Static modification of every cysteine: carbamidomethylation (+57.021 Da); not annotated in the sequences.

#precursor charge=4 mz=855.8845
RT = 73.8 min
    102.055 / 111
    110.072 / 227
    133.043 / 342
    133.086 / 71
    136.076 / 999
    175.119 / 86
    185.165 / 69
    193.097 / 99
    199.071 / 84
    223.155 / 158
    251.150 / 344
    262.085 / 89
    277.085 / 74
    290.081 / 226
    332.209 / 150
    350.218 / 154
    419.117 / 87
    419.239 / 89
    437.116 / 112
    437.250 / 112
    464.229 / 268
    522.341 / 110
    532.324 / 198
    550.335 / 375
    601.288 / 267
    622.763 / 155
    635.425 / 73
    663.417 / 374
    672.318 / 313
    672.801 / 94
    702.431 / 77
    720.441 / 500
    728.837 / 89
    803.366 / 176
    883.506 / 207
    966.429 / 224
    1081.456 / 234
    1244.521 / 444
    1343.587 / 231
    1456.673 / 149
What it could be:
1) HLVSLIGYCEENCEM(ox)ILVYDYMAHGTMR | very high
Theoretical neutral mass: 3419.5117 Da | Bond coverage: 16 of 27 | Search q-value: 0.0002 | Neutral mass: 3419.509 Da | Stretches of unproven order: H1-L2, C9-I16, M22-A23, G25-M27
Interpreted peaks:
ion	m/z
Imm-E	102.055
Imm-H	110.072
Imm-C(cam)	133.043
Imm-Y	136.076
y1	175.119
a2	223.155
b2	251.150
int. CE-CO	262.085
int. EM(ox)	277.085
int. CE	290.081
b3	350.218
b4-H2O	419.239
int. CEM(ox)	437.116
b4	437.250
y4	464.229
a5	522.341
b5-H2O	532.324
b5	550.335
y5	601.288
y10++	622.763
a6	635.425
b6	663.417
b7-H2O	702.431
b7	720.441
y12++	728.837
y7	803.366
b8	883.506
y8	966.429
y9	1081.456
y10	1244.521
y11	1343.587
y12	1456.673

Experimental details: Proteins were subjected to digestion with trypsin. For these measurements the instrument was Q Exactive HF and fragmentation was done by HCD.